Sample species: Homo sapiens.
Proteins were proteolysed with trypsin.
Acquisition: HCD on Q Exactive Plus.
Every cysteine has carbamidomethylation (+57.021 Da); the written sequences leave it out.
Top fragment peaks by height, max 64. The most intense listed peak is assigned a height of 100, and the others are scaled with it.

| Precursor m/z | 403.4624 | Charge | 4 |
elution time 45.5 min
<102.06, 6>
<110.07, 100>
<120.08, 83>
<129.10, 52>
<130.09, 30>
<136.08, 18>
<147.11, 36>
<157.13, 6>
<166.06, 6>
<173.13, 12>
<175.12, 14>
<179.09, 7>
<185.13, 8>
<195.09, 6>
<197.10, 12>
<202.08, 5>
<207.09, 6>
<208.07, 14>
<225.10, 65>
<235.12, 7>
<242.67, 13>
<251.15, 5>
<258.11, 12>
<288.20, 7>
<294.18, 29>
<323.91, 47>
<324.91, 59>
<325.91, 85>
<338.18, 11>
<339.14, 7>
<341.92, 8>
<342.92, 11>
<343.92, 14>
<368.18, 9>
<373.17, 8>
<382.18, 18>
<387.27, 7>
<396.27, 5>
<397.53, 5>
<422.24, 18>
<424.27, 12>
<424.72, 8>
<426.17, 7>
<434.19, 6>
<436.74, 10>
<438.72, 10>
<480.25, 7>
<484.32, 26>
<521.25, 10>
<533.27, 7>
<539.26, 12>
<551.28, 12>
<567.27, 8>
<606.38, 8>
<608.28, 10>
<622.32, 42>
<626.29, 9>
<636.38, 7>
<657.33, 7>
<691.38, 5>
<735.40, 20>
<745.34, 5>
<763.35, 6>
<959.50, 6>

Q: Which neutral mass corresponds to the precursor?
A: Applying (m/z − 1.00728) × 4 yields 1609.820 Da.

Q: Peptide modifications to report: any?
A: No modifications to list.

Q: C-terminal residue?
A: K, lysine.

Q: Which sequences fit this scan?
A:
* LSHNSISHIAEGAFK (prob. 99%)

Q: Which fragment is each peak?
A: 147.11 -> y1 +K | 294.18 -> y2 +F | 422.24 -> y4 +GA | 551.28 -> y5 +E | 622.32 -> y6 +A | 735.40 -> y7 +I | 436.74 -> y8^2 +H | 959.50 -> y9 +S | 480.25 -> y9^2 | 338.18 -> b3 +LSH | 539.26 -> b5 +NS | 438.72 -> b8^2 +ISH | 129.10 -> y1-H2O | 130.09 -> y1-NH3 | 533.27 -> y5-H2O | 521.25 -> b5-H2O | 173.13 -> a2 | 157.13 -> int IA-CO | 185.13 -> int IA | 197.10 -> int SH-CO | 202.08 -> int NS | 207.09 -> int SH-H2O | 225.10 -> int SH | 251.15 -> int HI | 258.11 -> int AEG | 339.14 -> int SHN | 426.17 -> int SHNS | 102.06 -> imm E | 110.07 -> imm H | 120.08 -> imm F